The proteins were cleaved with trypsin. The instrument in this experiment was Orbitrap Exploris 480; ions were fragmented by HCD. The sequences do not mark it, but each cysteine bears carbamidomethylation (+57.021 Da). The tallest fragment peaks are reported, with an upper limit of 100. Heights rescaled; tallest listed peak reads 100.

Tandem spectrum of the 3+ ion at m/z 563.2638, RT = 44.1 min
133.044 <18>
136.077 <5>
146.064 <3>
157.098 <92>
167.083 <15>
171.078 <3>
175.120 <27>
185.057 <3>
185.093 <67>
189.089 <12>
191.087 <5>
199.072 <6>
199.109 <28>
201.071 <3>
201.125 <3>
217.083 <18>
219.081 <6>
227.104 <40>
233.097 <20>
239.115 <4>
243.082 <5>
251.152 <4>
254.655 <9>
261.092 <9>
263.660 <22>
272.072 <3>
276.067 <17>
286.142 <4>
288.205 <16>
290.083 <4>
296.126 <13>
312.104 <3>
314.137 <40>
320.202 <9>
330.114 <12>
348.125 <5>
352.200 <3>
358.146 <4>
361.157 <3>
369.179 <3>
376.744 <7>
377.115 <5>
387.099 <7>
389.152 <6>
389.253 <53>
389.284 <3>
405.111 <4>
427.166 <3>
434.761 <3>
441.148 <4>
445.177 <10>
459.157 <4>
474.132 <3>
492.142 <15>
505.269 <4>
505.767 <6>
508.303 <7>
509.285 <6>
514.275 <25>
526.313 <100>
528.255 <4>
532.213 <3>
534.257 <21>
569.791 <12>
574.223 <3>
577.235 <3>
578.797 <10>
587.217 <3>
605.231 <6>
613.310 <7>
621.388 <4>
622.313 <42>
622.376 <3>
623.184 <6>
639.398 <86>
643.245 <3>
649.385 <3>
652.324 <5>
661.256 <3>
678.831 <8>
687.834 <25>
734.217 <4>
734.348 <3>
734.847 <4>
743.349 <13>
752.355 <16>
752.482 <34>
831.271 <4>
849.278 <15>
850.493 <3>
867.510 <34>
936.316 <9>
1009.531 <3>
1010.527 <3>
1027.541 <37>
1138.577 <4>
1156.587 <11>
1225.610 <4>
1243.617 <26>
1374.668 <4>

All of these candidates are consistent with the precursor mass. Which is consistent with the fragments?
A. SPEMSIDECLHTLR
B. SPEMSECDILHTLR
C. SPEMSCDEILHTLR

B.

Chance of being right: 98%
Labelled peaks:
133.04	imm(C(cam))
157.10	a2
167.08	b2-H2O
175.12	y1
185.09	b2
189.09	internal SE-CO
191.09	internal MS-CO
199.07	internal SE-H2O
199.11	internal PE-CO
201.07	internal MS-H2O
217.08	internal SE
219.08	internal MS
227.10	internal PE
233.10	internal EM-CO
239.12	internal HT
243.08	internal EM-H2O
251.15	internal LH
254.66	y4-H2O++
261.09	internal EM
263.66	y4++
272.07	internal EC-H2O
276.07	internal CD
286.14	a3
288.21	y2
290.08	internal EC
296.13	b3-H2O
314.14	b3
320.20	y5++
330.11	internal EMS-H2O
348.13	internal EMS
352.20	internal LHT
358.15	internal PEM
376.74	y6++
377.12	internal SEC
387.10	internal ECD-H2O
389.15	internal CDI
389.25	y3
405.11	internal ECD
427.17	b4-H2O
445.18	b4
492.14	internal SECD
505.27	y8-H2O++
505.77	y8-NH3++
508.30	y4-H2O
509.29	y4-NH3
514.28	y8++
526.31	y4
532.21	b5
534.26	y13+++
569.79	y9-H2O++
574.22	internal PEMSE
578.80	y9++
613.31	y10-H2O++
621.39	y5-H2O
622.31	y10++
622.38	y5-NH3
639.40	y5
643.25	b6-H2O
661.26	b6
678.83	y11-H2O++
687.83	y11++
743.35	y12-H2O++
752.36	y12++
752.48	y6
867.51	y7
936.32	b8
1009.53	y8-H2O
1010.53	y8-H2O isotope
1027.54	y8
1138.58	y9-H2O
1156.59	y9
1225.61	y10-H2O
1243.62	y10
1374.67	y11